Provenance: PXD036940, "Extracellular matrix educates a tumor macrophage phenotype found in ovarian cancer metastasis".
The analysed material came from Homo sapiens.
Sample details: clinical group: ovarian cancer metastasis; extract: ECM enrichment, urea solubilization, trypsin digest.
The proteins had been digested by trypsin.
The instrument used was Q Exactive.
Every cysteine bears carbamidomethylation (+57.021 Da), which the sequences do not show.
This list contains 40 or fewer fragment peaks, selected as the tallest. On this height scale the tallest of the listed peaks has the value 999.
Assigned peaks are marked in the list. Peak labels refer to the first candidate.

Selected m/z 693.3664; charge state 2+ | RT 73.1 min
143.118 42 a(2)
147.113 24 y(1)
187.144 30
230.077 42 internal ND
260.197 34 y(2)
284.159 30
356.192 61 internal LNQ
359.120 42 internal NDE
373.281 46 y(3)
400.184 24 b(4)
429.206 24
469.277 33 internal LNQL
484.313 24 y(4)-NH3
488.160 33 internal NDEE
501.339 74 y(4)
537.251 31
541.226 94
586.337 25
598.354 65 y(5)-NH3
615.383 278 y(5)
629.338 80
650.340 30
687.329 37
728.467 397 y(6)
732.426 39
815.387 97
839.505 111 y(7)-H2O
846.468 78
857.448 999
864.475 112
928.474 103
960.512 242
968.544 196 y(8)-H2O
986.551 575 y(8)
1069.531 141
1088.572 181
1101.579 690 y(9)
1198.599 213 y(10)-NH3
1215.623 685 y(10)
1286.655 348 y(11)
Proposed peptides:
1. VANDEELNQLLK (confidence 99%)
PTMs: none
Molecular formula: C59H100N16O22
Monoisotopic mass: 1384.7198 Da
Mass error: -1.1 ppm
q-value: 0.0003
Neutral mass: 1384.718 Da
Cleavage: one end was not made by the enzyme
Residues the ladder does not order: none